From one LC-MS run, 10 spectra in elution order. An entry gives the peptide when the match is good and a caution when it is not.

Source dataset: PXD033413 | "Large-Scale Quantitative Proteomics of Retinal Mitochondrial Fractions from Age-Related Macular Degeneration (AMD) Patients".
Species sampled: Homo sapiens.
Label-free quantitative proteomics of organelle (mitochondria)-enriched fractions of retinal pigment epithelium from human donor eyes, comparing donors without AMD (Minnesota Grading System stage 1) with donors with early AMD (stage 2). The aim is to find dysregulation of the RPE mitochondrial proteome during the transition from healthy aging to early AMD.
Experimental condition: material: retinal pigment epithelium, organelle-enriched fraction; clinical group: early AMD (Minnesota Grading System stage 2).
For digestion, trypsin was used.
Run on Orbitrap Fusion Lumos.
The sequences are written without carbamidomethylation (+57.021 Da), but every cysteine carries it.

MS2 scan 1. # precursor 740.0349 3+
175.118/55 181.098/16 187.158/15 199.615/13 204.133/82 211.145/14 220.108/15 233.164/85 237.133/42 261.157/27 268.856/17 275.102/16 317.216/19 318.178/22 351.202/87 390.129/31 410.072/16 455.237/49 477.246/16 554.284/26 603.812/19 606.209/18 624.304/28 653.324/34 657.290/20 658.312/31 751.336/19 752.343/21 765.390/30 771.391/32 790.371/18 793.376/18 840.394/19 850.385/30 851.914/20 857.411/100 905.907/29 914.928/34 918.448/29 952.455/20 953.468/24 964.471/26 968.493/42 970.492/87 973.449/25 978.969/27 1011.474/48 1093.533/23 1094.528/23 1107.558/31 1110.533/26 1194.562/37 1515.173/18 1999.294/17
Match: FLKQDTYDVHLSLSDHGNK as its M+1 isotope
Confidence: 99%
Assignments:
175.118/55[n/a] 181.098/16[n/a] 187.158/15[n/a] 199.615/13[n/a] 204.133/82[n/a] 211.145/14[n/a] 220.108/15[n/a] 233.164/85[a(2)+] 237.133/42[VH internal] 261.157/27[b(2)+] 268.856/17[n/a] 275.102/16[n/a] 317.216/19[n/a] 318.178/22[y(3)+] 351.202/87[n/a] 390.129/31[n/a] 410.072/16[n/a] 455.237/49[y(4)+] 477.246/16[y(9)-NH3++] 554.284/26[y(10)++] 603.812/19[y(11)++] 606.209/18[n/a] 624.304/28[b(10)++] 653.324/34[n/a] 657.290/20[y(6)+] 658.312/31[n/a] 751.336/19[n/a] 752.343/21[n/a] 765.390/30[n/a] 771.391/32[n/a] 790.371/18[n/a] 793.376/18[y(14)++] 840.394/19[y(8)-NH3+] 850.385/30[n/a] 851.914/20[n/a] 857.411/100[y(8)+] 905.907/29[y(16)-H2O++] 914.928/34[y(16)++] 918.448/29[n/a] 952.455/20[n/a] 953.468/24[y(9)-NH3+] 964.471/26[n/a] 968.493/42[n/a] 970.492/87[y(9)+] 973.449/25[n/a] 978.969/27[b(17)++] 1011.474/48[b(8)+] 1093.533/23[b(9)-NH3+] 1094.528/23[b(9)-NH3+ isotope] 1107.558/31[y(10)+] 1110.533/26[b(9)+] 1194.562/37[n/a] 1515.173/18[n/a] 1999.294/17[n/a]

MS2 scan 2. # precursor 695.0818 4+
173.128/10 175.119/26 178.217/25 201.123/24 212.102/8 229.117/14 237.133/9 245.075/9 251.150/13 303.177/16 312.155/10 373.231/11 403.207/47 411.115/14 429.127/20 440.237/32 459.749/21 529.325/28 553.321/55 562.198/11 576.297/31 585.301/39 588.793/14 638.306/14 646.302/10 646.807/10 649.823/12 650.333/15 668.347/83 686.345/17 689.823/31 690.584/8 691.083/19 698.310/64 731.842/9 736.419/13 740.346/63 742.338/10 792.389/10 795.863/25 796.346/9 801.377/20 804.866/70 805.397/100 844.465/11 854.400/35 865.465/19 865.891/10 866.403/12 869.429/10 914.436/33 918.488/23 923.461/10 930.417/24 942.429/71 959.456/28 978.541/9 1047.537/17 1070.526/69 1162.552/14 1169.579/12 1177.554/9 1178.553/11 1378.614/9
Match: [-18.0106]-EDDSIRPFKVETSDEEIHDLHQR
Confidence: 75%
Assignments:
173.128/10[SI-CO internal] 175.119/26[y(1)+] 178.217/25[n/a] 201.123/24[SI internal] 212.102/8[n/a] 229.117/14[VE internal] 237.133/9[n/a] 245.075/9[DE internal] 251.150/13[IH internal] 303.177/16[y(2)+] 312.155/10[n/a] 373.231/11[n/a] 403.207/47[y(6)++] 411.115/14[b(4)-H2O+] 429.127/20[b(4)+] 440.237/32[y(3)+] 459.749/21[y(7)++] 529.325/28[RPFK internal] 553.321/55[y(4)+] 562.198/11[n/a] 576.297/31[b(10)-H2O++] 585.301/39[b(10)++] 588.793/14[y(9)++] 638.306/14[n/a] 646.302/10[y(10)++] 646.807/10[y(10)++ isotope] 649.823/12[b(11)++] 650.333/15[y(5)-H2O+] 668.347/83[y(5)+] 686.345/17[n/a] 689.823/31[y(11)++] 690.584/8[precursor-H2O++++] 691.083/19[n/a] 698.310/64[b(6)+] 731.842/9[n/a] 736.419/13[n/a] 740.346/63[y(12)++] 742.338/10[b(19)+++] 792.389/10[n/a] 795.863/25[y(13)-H2O++] 796.346/9[y(13)-NH3++] 801.377/20[b(14)++] 804.866/70[y(13)++] 805.397/100[n/a] 844.465/11[n/a] 854.400/35[y(14)++] 865.465/19[n/a] 865.891/10[b(15)++] 866.403/12[n/a] 869.429/10[n/a] 914.436/33[a(8)+] 918.488/23[y(7)+] 923.461/10[n/a] 930.417/24[b(16)++] 942.429/71[b(8)+] 959.456/28[n/a] 978.541/9[n/a] 1047.537/17[y(8)+] 1070.526/69[b(9)+] 1162.552/14[n/a] 1169.579/12[n/a] 1177.554/9[n/a] 1178.553/11[n/a] 1378.614/9[n/a]

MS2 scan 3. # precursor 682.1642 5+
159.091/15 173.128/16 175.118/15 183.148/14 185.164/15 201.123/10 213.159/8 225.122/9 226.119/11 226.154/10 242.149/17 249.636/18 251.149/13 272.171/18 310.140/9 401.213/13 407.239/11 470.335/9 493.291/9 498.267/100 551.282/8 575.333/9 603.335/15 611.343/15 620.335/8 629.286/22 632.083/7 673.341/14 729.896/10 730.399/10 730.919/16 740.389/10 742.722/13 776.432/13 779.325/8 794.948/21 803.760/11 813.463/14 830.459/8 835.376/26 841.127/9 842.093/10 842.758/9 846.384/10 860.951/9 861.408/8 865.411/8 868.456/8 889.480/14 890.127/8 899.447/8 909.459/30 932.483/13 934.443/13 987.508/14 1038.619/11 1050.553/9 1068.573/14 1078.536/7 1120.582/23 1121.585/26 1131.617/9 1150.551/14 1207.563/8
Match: RGFNKPIPKPPDLQPGSSNHGISLQEIPPER as its M+1 isotope
Confidence: 90%
Assignments:
159.091/15[n/a] 173.128/16[IS-CO internal] 175.118/15[y(1)+] 183.148/14[n/a] 185.164/15[n/a] 201.123/10[IS internal] 213.159/8[n/a] 225.122/9[n/a] 226.119/11[QP internal] 226.154/10[KP internal] 242.149/17[LQ internal] 249.636/18[y(4)++] 251.149/13[n/a] 272.171/18[n/a] 310.140/9[PPD internal] 401.213/13[y(3)+] 407.239/11[b(7)++] 470.335/9[n/a] 493.291/9[n/a] 498.267/100[y(4)+] 551.282/8[PPDLQ internal] 575.333/9[n/a] 603.335/15[b(5)+] 611.343/15[y(5)+] 620.335/8[n/a] 629.286/22[n/a] 632.083/7[n/a] 673.341/14[n/a] 729.896/10[n/a] 730.399/10[n/a] 730.919/16[b(13)++] 740.389/10[y(6)+] 742.722/13[n/a] 776.432/13[n/a] 779.325/8[n/a] 794.948/21[b(14)++] 803.760/11[n/a] 813.463/14[b(7)+] 830.459/8[n/a] 835.376/26[n/a] 841.127/9[n/a] 842.093/10[n/a] 842.758/9[n/a] 846.384/10[n/a] 860.951/9[n/a] 861.408/8[n/a] 865.411/8[n/a] 868.456/8[y(7)+] 889.480/14[b(25)+++] 890.127/8[n/a] 899.447/8[n/a] 909.459/30[y(17)++] 932.483/13[b(26)+++] 934.443/13[n/a] 987.508/14[n/a] 1038.619/11[b(9)+] 1050.553/9[y(9)-H2O+] 1068.573/14[y(9)+] 1078.536/7[y(20)-H2O++] 1120.582/23[n/a] 1121.585/26[n/a] 1131.617/9[n/a] 1150.551/14[n/a] 1207.563/8[n/a]

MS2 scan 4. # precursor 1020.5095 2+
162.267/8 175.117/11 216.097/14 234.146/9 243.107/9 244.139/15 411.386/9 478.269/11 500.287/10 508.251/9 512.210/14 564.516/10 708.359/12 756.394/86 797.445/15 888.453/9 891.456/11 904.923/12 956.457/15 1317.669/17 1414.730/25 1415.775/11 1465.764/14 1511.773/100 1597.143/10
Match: NTNAGAPPGTAYQSPLPLS[+27.9949]R
Confidence: 30%
Not ruled out: NTNAGAPPGTAYQS[+27.9949]PLPLSR 5%
These differ only in where the modification sits.
Assignments (best match):
162.267/8[n/a] 175.117/11[y(1)+] 216.097/14[b(2)+] 234.146/9[n/a] 243.107/9[NAG internal] 244.139/15[n/a] 411.386/9[n/a] 478.269/11[n/a] 500.287/10[y(4)+] 508.251/9[n/a] 512.210/14[b(6)-NH3+] 564.516/10[n/a] 708.359/12[n/a] 756.394/86[y(14)++] 797.445/15[y(7)+] 888.453/9[n/a] 891.456/11[n/a] 904.923/12[n/a] 956.457/15[n/a] 1317.669/17[y(12)+] 1414.730/25[y(13)+] 1415.775/11[n/a] 1465.764/14[n/a] 1511.773/100[y(14)+] 1597.143/10[n/a]

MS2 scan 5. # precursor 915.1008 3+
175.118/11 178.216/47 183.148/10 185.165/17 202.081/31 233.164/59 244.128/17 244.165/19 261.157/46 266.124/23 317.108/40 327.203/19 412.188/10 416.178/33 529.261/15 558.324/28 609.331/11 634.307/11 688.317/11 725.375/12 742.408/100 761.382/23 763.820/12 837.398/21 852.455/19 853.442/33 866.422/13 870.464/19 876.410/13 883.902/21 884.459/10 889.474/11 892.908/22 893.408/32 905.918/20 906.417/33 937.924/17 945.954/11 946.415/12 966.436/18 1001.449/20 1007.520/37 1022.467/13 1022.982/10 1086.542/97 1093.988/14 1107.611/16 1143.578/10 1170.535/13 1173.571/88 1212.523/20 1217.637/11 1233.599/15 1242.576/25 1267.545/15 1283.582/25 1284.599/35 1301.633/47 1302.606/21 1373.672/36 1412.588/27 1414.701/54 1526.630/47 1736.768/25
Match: FIVD[-18.0106]GWHEMDAENPLHQPSPSLNK
Confidence: 35%
Assignments:
175.118/11[n/a] 178.216/47[n/a] 183.148/10[n/a] 185.165/17[n/a] 202.081/31[n/a] 233.164/59[a(2)+] 244.128/17[y(2)-NH3+] 244.165/19[n/a] 261.157/46[b(2)+] 266.124/23[n/a] 317.108/40[n/a] 327.203/19[n/a] 412.188/10[n/a] 416.178/33[n/a] 529.261/15[n/a] 558.324/28[y(5)+] 609.331/11[y(11)++] 634.307/11[n/a] 688.317/11[n/a] 725.375/12[y(7)-NH3+] 742.408/100[y(7)+] 761.382/23[n/a] 763.820/12[b(13)++] 837.398/21[b(7)+] 852.455/19[y(8)-H2O+] 853.442/33[y(8)-NH3+] 866.422/13[n/a] 870.464/19[y(8)+] 876.410/13[n/a] 883.902/21[n/a] 884.459/10[n/a] 889.474/11[n/a] 892.908/22[n/a] 893.408/32[n/a] 905.918/20[n/a] 906.417/33[n/a] 937.924/17[n/a] 945.954/11[n/a] 946.415/12[n/a] 966.436/18[b(8)+] 1001.449/20[b(17)++] 1007.520/37[y(9)+] 1022.467/13[y(18)++] 1022.982/10[n/a] 1086.542/97[n/a] 1093.988/14[n/a] 1107.611/16[n/a] 1143.578/10[n/a] 1170.535/13[n/a] 1173.571/88[n/a] 1212.523/20[b(10)+] 1217.637/11[n/a] 1233.599/15[n/a] 1242.576/25[n/a] 1267.545/15[n/a] 1283.582/25[n/a] 1284.599/35[n/a] 1301.633/47[n/a] 1302.606/21[n/a] 1373.672/36[n/a] 1412.588/27[b(12)+] 1414.701/54[n/a] 1526.630/47[b(13)+] 1736.768/25[b(15)+]

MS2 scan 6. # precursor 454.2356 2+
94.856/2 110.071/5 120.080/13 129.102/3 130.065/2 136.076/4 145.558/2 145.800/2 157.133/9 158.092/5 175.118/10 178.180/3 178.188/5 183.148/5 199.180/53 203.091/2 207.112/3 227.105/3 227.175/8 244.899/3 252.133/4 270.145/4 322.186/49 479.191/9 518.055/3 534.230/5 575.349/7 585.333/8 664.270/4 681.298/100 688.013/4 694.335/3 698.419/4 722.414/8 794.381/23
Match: IIFD[-18.0106]DFR
Confidence: 45%
Not ruled out: IIFDD[-18.0106]FR 45%
These differ only in where the modification sits.
Assignments (best match):
94.856/2[n/a] 110.071/5[n/a] 120.080/13[F immonium] 129.102/3[n/a] 130.065/2[n/a] 136.076/4[n/a] 145.558/2[n/a] 145.800/2[n/a] 157.133/9[n/a] 158.092/5[y(1)-NH3+] 175.118/10[y(1)+] 178.180/3[n/a] 178.188/5[n/a] 183.148/5[n/a] 199.180/53[a(2)+] 203.091/2[n/a] 207.112/3[n/a] 227.105/3[n/a] 227.175/8[b(2)+] 244.899/3[n/a] 252.133/4[n/a] 270.145/4[n/a] 322.186/49[y(2)+] 479.191/9[n/a] 518.055/3[n/a] 534.230/5[y(4)+] 575.349/7[n/a] 585.333/8[n/a] 664.270/4[y(5)-NH3+] 681.298/100[y(5)+] 688.013/4[n/a] 694.335/3[n/a] 698.419/4[n/a] 722.414/8[n/a] 794.381/23[y(6)+]

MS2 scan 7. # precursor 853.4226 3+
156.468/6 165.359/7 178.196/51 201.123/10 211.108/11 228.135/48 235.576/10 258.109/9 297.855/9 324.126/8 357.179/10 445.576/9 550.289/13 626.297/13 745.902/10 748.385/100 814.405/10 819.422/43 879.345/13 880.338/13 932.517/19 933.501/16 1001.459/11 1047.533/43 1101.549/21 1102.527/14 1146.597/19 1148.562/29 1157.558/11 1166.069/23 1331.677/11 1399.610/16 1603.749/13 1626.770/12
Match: VQETGDIVISNAYVDLAPTSGTSAK with a sodium ion in place of a proton (+21.982 Da) (unlocalised)
Confidence: 40%
Assignments:
156.468/6[n/a] 165.359/7[n/a] 178.196/51[n/a] 201.123/10[y(2)-NH3+] 211.108/11[b(2)-NH3+] 228.135/48[b(2)+] 235.576/10[n/a] 258.109/9[QE internal] 297.855/9[n/a] 324.126/8[n/a] 357.179/10[b(3)+] 445.576/9[n/a] 550.289/13[y(6)+] 626.297/13[n/a] 745.902/10[n/a] 748.385/100[y(8)+] 814.405/10[n/a] 819.422/43[y(9)+] 879.345/13[n/a] 880.338/13[n/a] 932.517/19[y(10)+] 933.501/16[n/a] 1001.459/11[n/a] 1047.533/43[y(11)+] 1101.549/21[y(22)++] 1102.527/14[n/a] 1146.597/19[y(12)+] 1148.562/29[n/a] 1157.558/11[y(23)-NH3++] 1166.069/23[y(23)++] 1331.677/11[n/a] 1399.610/16[n/a] 1603.749/13[n/a] 1626.770/12[b(15)+]

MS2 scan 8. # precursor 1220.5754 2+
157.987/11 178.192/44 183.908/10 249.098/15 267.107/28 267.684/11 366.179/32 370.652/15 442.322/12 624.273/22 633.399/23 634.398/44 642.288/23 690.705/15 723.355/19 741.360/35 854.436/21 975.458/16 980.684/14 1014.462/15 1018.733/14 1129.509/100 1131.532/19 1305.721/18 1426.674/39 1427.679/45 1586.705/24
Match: EHVFEVICPSIPGYGFSEASSK
Confidence: 90%
Assignments:
157.987/11[n/a] 178.192/44[n/a] 183.908/10[n/a] 249.098/15[b(2)-H2O+] 267.107/28[b(2)+] 267.684/11[n/a] 366.179/32[b(3)+] 370.652/15[n/a] 442.322/12[n/a] 624.273/22[b(5)-H2O+] 633.399/23[n/a] 634.398/44[n/a] 642.288/23[b(5)+] 690.705/15[n/a] 723.355/19[n/a] 741.360/35[b(6)+] 854.436/21[b(7)+] 975.458/16[n/a] 980.684/14[n/a] 1014.462/15[b(8)+] 1018.733/14[n/a] 1129.509/100[y(11)+] 1131.532/19[n/a] 1305.721/18[n/a] 1426.674/39[y(14)+] 1427.679/45[y(14)+ isotope] 1586.705/24[y(15)+]

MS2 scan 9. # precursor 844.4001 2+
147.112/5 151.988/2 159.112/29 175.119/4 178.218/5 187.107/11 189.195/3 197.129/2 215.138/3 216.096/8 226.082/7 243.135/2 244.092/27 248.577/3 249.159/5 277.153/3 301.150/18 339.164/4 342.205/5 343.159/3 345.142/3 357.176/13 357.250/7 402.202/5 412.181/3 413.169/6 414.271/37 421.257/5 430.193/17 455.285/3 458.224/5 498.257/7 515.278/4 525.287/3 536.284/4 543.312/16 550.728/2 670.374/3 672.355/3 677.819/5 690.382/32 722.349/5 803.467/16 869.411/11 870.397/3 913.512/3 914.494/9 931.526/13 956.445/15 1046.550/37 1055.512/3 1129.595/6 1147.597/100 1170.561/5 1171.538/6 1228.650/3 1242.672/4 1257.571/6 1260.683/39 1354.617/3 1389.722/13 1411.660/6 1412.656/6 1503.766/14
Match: LYGPSS[+27.9949]VSFADDFVR
Confidence: 20%
Not ruled out: LYGPS[+27.9949]SVSFADDFVR 20%
These differ only in where the modification sits.
Assignments (best match):
147.112/5[n/a] 151.988/2[n/a] 159.112/29[n/a] 175.119/4[y(1)+] 178.218/5[n/a] 187.107/11[n/a] 189.195/3[n/a] 197.129/2[n/a] 215.138/3[n/a] 216.096/8[n/a] 226.082/7[n/a] 243.135/2[n/a] 244.092/27[n/a] 248.577/3[n/a] 249.159/5[a(2)+] 277.153/3[b(2)+] 301.150/18[n/a] 339.164/4[n/a] 342.205/5[n/a] 343.159/3[n/a] 345.142/3[n/a] 357.176/13[n/a] 357.250/7[n/a] 402.202/5[n/a] 412.181/3[n/a] 413.169/6[n/a] 414.271/37[n/a] 421.257/5[y(3)+] 430.193/17[n/a] 455.285/3[n/a] 458.224/5[n/a] 498.257/7[n/a] 515.278/4[n/a] 525.287/3[n/a] 536.284/4[y(4)+] 543.312/16[n/a] 550.728/2[n/a] 670.374/3[n/a] 672.355/3[n/a] 677.819/5[y(12)++] 690.382/32[n/a] 722.349/5[y(6)+] 803.467/16[n/a] 869.411/11[y(7)+] 870.397/3[n/a] 913.512/3[n/a] 914.494/9[n/a] 931.526/13[n/a] 956.445/15[y(8)+] 1046.550/37[n/a] 1055.512/3[y(9)+] 1129.595/6[n/a] 1147.597/100[n/a] 1170.561/5[y(10)+] 1171.538/6[n/a] 1228.650/3[n/a] 1242.672/4[n/a] 1257.571/6[y(11)+] 1260.683/39[n/a] 1354.617/3[y(12)+] 1389.722/13[n/a] 1411.660/6[y(13)+] 1412.656/6[y(13)+ isotope] 1503.766/14[n/a]

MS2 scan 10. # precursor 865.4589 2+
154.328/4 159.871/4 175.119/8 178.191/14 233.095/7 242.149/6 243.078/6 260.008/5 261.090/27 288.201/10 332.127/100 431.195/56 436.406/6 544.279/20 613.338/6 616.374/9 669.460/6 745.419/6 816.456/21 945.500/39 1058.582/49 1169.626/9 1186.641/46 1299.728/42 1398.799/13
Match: [+27.9949]-TMAVLQIEAEKAELR
Confidence: 80%
Not ruled out: T[+27.9949]MAVLQIEAEKAELR 5%
These differ only in where the modification sits.
Assignments (best match):
154.328/4[n/a] 159.871/4[n/a] 175.119/8[y(1)+] 178.191/14[n/a] 233.095/7[a(2)+] 242.149/6[LQ internal] 243.078/6[b(2)-H2O+] 260.008/5[n/a] 261.090/27[b(2)+] 288.201/10[y(2)+] 332.127/100[b(3)+] 431.195/56[b(4)+] 436.406/6[n/a] 544.279/20[b(5)+] 613.338/6[n/a] 616.374/9[y(5)+] 669.460/6[n/a] 745.419/6[y(6)+] 816.456/21[y(7)+] 945.500/39[y(8)+] 1058.582/49[y(9)+] 1169.626/9[n/a] 1186.641/46[y(10)+] 1299.728/42[y(11)+] 1398.799/13[y(12)+]